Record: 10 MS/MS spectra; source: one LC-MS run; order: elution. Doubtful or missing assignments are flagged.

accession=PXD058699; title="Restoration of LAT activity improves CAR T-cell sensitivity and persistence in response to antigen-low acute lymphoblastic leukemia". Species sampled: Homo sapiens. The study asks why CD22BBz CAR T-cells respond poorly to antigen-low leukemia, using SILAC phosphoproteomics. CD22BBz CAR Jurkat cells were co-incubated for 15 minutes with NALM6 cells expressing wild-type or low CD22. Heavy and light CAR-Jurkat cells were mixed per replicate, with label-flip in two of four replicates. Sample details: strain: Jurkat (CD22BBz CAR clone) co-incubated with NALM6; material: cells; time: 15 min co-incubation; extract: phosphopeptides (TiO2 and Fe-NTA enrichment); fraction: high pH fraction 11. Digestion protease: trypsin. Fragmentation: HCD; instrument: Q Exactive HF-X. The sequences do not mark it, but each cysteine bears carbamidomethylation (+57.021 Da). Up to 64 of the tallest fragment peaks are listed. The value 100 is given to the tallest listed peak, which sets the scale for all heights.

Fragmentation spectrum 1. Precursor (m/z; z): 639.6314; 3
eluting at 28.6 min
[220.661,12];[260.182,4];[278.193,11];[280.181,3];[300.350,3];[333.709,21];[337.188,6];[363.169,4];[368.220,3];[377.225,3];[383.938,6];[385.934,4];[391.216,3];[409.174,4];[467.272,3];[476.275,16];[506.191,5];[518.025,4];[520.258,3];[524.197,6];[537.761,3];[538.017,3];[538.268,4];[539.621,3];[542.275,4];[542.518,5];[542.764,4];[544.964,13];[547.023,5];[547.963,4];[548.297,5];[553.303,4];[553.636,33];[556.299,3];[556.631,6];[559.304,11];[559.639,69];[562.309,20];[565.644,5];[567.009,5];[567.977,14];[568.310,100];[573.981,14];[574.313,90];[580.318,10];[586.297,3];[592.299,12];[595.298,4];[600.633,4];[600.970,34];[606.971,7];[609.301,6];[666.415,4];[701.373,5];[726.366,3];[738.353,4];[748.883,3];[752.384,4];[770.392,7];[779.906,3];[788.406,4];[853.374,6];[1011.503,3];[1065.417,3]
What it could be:
#1 R[Label:13C(6)]PAEATSS[Phospho]PTS[Phospho]PER[Label:13C(6)]PR[Label:13C(6)] 0.35
#2 R[Label:13C(6)]PAEATS[Phospho]SPTS[Phospho]PER[Label:13C(6)]PR[Label:13C(6)] 0.10
#3 R[Label:13C(6)]PAEATS[Phospho]S[Phospho]PTSPER[Label:13C(6)]PR[Label:13C(6)] 0.10
#4 R[Label:13C(6)]PAEAT[Phospho]SSPTS[Phospho]PER[Label:13C(6)]PR[Label:13C(6)] 0.05
Explained peaks (best match): y3(2+) (220.661); b2 (260.182); y2 (278.193); y5(2+) (333.709); y6-98(2+) (368.220); y8-98(2+) (467.272); precursor-98(3+) (606.971); y5 (666.415); b7-18 (701.373); b8-98 (788.406)

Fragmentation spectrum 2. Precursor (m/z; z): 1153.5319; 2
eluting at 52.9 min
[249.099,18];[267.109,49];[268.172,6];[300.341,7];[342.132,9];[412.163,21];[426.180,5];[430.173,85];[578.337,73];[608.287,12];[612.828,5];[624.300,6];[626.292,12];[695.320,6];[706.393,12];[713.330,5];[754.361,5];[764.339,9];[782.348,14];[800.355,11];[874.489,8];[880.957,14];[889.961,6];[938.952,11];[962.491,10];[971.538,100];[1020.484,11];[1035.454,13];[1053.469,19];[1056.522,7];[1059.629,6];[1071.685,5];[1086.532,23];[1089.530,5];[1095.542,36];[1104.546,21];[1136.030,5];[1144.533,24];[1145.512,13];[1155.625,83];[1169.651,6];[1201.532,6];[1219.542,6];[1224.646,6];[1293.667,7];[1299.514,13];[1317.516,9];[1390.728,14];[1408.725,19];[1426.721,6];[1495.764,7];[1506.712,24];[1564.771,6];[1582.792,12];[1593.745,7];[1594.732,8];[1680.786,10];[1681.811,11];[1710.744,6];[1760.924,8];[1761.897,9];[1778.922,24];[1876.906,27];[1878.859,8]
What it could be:
#1 EHYPVSSPSS[Phospho]PSPPAQPGGVSR[Label:13C(6)] 0.98
Molecular formula: C90[13C]6H147N28O36P | Calculated monoisotopic mass: 2305.0472 Da | Error: +0.9 ppm
Explained peaks: b2-18 (249.099); b2 (267.109); y2 (268.172); b3-18 (412.163); b3 (430.173); y6 (578.337); b5-18 (608.287); y13-98(2+) (612.828); b5 (626.292); b6-18 (695.320); y7 (706.393); b6 (713.330); b7-18 (782.348); b7 (800.355); y9 (874.489); y19-98(2+) (889.961); y19(2+) (938.952); y10 (971.538); y20(2+) (1020.484); b10-98 (1053.469); precursor-98(2+) (1104.546); precursor-18(2+) (1144.533); y12 (1155.625); y13-98 (1224.646); b12-18 (1317.516); y15-98 (1408.725); y16-98 (1495.764); y15 (1506.712); y17-98 (1582.792); y16 (1593.745); y17 (1680.786); b16-18 (1710.744); y19-98 (1778.922); y19 (1876.906)

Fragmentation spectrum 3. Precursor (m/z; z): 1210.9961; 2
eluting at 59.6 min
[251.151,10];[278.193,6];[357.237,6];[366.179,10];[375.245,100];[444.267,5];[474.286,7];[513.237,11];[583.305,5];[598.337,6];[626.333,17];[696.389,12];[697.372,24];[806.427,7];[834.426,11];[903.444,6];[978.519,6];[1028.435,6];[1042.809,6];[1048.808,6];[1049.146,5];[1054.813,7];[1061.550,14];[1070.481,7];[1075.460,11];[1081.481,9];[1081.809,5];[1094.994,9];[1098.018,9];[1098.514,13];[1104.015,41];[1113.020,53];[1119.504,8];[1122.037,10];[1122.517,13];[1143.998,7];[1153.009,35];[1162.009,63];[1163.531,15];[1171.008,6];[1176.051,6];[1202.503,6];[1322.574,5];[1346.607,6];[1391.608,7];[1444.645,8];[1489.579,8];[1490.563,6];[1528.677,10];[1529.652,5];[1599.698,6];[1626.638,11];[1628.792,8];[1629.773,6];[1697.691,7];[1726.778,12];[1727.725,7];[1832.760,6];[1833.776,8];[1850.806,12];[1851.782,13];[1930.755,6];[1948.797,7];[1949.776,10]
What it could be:
#1 LHDFLAHS[Phospho]SEESEETSS[Phospho]PPR[Label:13C(6)] 0.75
#2 LHDFLAHSS[Phospho]EESEETSS[Phospho]PPR[Label:13C(6)] 0.05
Explained peaks (best match): b2 (251.151); y2 (278.193); y3-18 (357.237); b3 (366.179); y3 (375.245); y4-98 (444.267); a5 (598.337); b5 (626.333); b6 (697.372); a7 (806.427); b7 (834.426); b8-98 (903.444); precursor-98(2+) (1162.009); y12-98 (1322.574); y13-98 (1489.579); y14-98 (1626.638); y15-98 (1697.691)

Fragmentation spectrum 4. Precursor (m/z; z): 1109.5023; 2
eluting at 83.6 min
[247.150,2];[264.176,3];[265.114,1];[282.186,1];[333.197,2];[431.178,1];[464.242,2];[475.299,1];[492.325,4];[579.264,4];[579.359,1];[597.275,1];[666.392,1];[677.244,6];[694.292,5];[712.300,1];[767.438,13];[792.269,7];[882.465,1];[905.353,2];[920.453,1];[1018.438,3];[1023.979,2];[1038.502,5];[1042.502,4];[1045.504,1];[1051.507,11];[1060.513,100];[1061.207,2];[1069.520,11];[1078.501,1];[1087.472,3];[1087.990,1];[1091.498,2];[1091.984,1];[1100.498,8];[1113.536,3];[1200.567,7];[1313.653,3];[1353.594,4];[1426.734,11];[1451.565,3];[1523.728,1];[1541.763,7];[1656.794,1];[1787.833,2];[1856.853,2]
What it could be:
#1 TR[Label:13C(6)]S[Phospho]MDDLLSACDTSSPLTR[Label:13C(6)] 0.99
Molecular formula: C72[13C]12H145N26O37PS2 | Calculated monoisotopic mass: 2216.9846 Da | Error: +2.5 ppm
Explained peaks: b2-17 (247.150); b2 (264.176); y2 (282.186); b3-98 (333.197); b3 (431.178); b4-98 (464.242); y4-17 (475.299); y4 (492.325); b5-98 (579.264); y5 (579.359); y6 (666.392); b5 (677.244); b6-98 (694.292); y7 (767.438); b6 (792.269); y8 (882.465); b7 (905.353); b8-98 (920.453); b8 (1018.438); y9 (1042.502); precursor-98(2+) (1060.513); b9-18 (1087.472); precursor-18(2+) (1100.498); y10 (1113.536); y11 (1200.567); y12 (1313.653); b12-98 (1353.594); y13 (1426.734); b12 (1451.565); y14 (1541.763); y15 (1656.794); y16 (1787.833); y17-98 (1856.853)

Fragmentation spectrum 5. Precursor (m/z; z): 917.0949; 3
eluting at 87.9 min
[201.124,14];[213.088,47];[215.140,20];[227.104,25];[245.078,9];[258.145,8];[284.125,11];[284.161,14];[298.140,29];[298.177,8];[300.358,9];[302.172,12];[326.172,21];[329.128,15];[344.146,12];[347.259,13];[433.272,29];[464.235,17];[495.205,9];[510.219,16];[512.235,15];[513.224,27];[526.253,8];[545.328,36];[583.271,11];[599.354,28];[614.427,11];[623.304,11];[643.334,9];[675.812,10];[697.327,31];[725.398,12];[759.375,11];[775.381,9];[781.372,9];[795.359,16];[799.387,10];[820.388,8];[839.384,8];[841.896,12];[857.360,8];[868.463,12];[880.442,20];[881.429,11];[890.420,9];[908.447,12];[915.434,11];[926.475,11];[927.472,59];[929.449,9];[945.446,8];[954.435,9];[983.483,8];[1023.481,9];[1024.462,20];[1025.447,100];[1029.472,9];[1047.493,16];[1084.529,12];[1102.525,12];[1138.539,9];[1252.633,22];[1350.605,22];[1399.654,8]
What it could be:
#1 LSVDEVSSPSTPEAPDIPACPS[Phospho]PGQK[Label:2H(4)] 0.90
Molecular formula: C113H178[2H]4N29O46PS | Calculated monoisotopic mass: 2748.2503 Da | Error: +4.6 ppm
Explained peaks: b2 (201.124); internal-PD (213.088); internal-PE (227.104); internal-DE (245.078); internal-APD (284.125); internal-PEA (298.140); internal-PDI (326.172); internal-PAC (329.128); internal-VDE (344.146); y4 (433.272); y9-98(2+) (464.235); internal-PEAPD (510.219); internal-PSTPE (512.235); y9(2+) (513.224); b5-18 (526.253); internal-PSTPEA (583.271); y6-98 (599.354); internal-PEAPDI (623.304); b6 (643.334); y12(2+) (675.812); y6 (697.327); y7-98 (759.375); y15-98(2+) (775.381); b8-18 (799.387); y7 (857.360); y9-98 (927.472); b10-18 (983.483); y9 (1025.447); b11-18 (1084.529); b11 (1102.525); y10 (1138.539); y12-98 (1252.633); y12 (1350.605); b14 (1399.654)

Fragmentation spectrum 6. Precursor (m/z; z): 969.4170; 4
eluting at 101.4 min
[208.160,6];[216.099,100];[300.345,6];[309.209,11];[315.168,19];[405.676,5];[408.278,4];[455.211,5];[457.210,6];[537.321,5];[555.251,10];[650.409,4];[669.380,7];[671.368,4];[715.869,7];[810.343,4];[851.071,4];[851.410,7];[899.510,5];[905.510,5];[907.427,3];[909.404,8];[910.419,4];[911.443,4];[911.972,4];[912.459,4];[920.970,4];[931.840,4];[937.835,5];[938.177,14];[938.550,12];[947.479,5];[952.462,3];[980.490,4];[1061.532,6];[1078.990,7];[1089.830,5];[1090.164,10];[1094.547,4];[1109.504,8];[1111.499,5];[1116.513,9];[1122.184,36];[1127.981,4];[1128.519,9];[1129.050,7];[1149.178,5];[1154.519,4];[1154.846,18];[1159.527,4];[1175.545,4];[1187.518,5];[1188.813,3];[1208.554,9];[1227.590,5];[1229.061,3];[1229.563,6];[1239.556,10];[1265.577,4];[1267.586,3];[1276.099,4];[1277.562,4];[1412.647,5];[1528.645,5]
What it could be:
#1 SQVPPFDSHEVAEVGFS[Phospho]S[Phospho]NDDEDK[Label:2H(4)]DDDVIEVTGK[Label:2H(4)] 0.80
Explained peaks: y2 (208.160); b2 (216.099); y3 (309.209); b3 (315.168); y4 (408.278); internal-PPFD (457.210); y5 (537.321); y6 (650.409); y20-98(2+) (1127.981)

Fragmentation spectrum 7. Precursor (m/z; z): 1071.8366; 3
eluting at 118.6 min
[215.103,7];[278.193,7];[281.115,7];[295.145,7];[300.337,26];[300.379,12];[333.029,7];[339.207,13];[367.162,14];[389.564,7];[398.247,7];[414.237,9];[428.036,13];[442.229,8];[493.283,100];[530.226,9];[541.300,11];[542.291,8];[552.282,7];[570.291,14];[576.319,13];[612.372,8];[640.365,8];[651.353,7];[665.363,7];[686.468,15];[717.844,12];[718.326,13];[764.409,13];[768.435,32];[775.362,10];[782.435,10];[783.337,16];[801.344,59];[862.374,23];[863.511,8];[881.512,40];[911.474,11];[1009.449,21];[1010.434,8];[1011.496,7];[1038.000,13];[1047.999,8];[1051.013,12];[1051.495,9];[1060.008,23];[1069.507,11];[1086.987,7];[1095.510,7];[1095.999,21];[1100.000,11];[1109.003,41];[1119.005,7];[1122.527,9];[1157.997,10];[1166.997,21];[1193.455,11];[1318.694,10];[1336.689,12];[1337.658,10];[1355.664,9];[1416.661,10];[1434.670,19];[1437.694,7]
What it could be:
#1 VVLGDGVQLPPGDYSTT[Phospho]PGGTLFSTT[Phospho]PGGTR[Label:13C(6)] 0.45
#2 VVLGDGVQLPPGDYS[Phospho]TTPGGTLFSTT[Phospho]PGGTR[Label:13C(6)] 0.25
#3 VVLGDGVQLPPGDYST[Phospho]TPGGTLFSTT[Phospho]PGGTR[Label:13C(6)] 0.10
Explained peaks (best match): y3 (339.207); internal-PPGD (367.162); y5 (493.283); internal-PPGDY (530.226); b6 (541.300); y6-98 (576.319); a7 (612.372); b7 (640.365); y14(2+) (717.844); y8-98 (764.409); b8 (768.435); y8 (862.374); b9-18 (863.511); b9 (881.512); y9-98 (911.474); y9 (1009.449); y10 (1122.527); y22-18(2+) (1157.997); y22(2+) (1166.997); y14-98 (1336.689); y14-18 (1416.661); y14 (1434.670)

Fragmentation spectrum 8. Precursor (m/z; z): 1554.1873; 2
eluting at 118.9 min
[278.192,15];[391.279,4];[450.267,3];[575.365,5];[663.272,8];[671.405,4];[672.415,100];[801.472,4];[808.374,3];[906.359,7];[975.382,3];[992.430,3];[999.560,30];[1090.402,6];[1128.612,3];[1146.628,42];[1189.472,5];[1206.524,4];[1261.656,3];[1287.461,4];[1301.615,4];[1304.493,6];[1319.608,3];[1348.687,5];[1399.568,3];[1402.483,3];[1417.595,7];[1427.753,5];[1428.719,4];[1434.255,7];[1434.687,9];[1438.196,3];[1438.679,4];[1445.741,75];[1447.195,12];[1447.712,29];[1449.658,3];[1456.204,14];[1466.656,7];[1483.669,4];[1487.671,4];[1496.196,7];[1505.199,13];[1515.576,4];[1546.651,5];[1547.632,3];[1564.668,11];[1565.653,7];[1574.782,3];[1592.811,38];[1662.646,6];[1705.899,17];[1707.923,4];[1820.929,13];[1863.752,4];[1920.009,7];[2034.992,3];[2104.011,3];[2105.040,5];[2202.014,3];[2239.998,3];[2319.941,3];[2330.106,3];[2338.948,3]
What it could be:
#1 K[Label:2H(4)]TS[Phospho]FDQDS[Phospho]DVDIFPSDFPTEPPSLPR[Label:13C(6)] 0.55
#2 K[Label:2H(4)]T[Phospho]SFDQDS[Phospho]DVDIFPSDFPTEPPSLPR[Label:13C(6)] 0.40
Explained peaks (best match): y2 (278.192); y3 (391.279); b4-98 (450.267); y5 (575.365); b5 (663.272); y6 (672.415); b7-98 (808.374); b7 (906.359); b8-98 (975.382); y9 (999.560); b9-98 (1090.402); y10-18 (1128.612); y10 (1146.628); b10-98 (1189.472); y11 (1261.656); b10 (1287.461); b11-98 (1304.493); y12 (1348.687); b11 (1402.483); b12-98 (1417.595); y13-17 (1428.719); y13 (1445.741); precursor-98(2+) (1505.199); b12 (1515.576); b13-98 (1564.668); y14-18 (1574.782); y14 (1592.811); b13 (1662.646); y15 (1705.899); y16 (1820.929); b16-98 (1863.752); y17 (1920.009); y18 (2034.992); y19 (2202.014)

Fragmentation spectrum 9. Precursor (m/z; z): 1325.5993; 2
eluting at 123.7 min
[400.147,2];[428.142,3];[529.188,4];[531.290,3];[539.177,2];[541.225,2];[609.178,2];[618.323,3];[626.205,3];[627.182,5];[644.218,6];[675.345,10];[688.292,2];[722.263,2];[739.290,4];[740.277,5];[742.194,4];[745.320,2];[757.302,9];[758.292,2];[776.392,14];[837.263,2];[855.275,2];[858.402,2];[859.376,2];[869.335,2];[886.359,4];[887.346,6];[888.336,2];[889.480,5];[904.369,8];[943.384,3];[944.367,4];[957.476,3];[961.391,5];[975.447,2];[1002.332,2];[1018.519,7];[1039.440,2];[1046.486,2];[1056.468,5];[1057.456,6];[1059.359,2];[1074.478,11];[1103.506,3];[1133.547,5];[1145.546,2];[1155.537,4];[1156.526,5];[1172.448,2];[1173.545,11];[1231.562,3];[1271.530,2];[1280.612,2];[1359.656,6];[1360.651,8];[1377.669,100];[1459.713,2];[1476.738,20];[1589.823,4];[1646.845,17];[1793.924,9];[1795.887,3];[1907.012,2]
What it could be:
#1 SES[Phospho]NEDLFGLVPFDEITGSQQQK selected as M+2 0.55
#2 S[Phospho]ESNEDLFGLVPFDEITGSQQQK selected as M+2 0.40
Explained peaks (best match): b4-98 (400.147); b5-98 (529.188); y4 (531.290); y5 (618.323); b6-98 (644.218); y6 (675.345); b6 (742.194); b7-98 (757.302); y7 (776.392); b7-18 (837.263); b7 (855.275); y8 (889.480); b8-98 (904.369); b9-98 (961.391); y9 (1018.519); b10-98 (1074.478); y10 (1133.547); b10 (1172.448); b11-98 (1173.545); b11 (1271.530); y11 (1280.612); y12-18 (1359.656); y12-17 (1360.651); y12 (1377.669); y13-17 (1459.713); y13 (1476.738); y14 (1589.823); y15 (1646.845); y16 (1793.924); y17 (1907.012)

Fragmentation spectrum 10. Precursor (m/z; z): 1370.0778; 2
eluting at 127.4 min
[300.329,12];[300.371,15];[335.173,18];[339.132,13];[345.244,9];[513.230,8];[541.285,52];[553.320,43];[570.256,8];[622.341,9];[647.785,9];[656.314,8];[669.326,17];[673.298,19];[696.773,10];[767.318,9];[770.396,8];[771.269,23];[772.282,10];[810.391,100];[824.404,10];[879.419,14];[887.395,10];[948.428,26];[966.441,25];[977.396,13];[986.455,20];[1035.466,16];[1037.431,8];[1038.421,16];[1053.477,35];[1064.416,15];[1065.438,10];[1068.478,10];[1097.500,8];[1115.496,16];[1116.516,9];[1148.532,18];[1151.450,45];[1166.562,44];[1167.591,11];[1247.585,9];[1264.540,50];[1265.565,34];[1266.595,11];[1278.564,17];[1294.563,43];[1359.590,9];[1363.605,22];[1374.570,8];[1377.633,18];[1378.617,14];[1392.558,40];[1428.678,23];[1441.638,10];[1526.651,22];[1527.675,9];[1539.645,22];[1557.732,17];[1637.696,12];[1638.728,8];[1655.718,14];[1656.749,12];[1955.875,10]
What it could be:
#1 S[Phospho]ESGGLGVSMVEYVLSSS[Phospho]PGDSCLR[Label:13C(6)] 0.80
#2 SES[Phospho]GGLGVSMVEYVLSSS[Phospho]PGDSCLR[Label:13C(6)] 0.10
#3 SESGGLGVS[Phospho]MVEYVLSSS[Phospho]PGDSCLR[Label:13C(6)] 0.05
Explained peaks (best match): b6-98 (513.230); y4 (541.285); b7-98 (570.256); y5 (656.314); b8-98 (669.326); y12-18(2+) (673.298); y7 (810.391); y8-98 (879.419); b10-98 (887.395); y9-98 (966.441); y8 (977.396); b11-98 (986.455); y10-98 (1053.477); y9 (1064.416); b12-98 (1115.496); y10 (1151.450); y11-98 (1166.562); y11 (1264.540); b13-98 (1278.564); y12 (1363.605); b14-98 (1377.633); y13-98 (1428.678); y13 (1526.651); y14-98 (1557.732); y14-18 (1637.696); y14 (1655.718)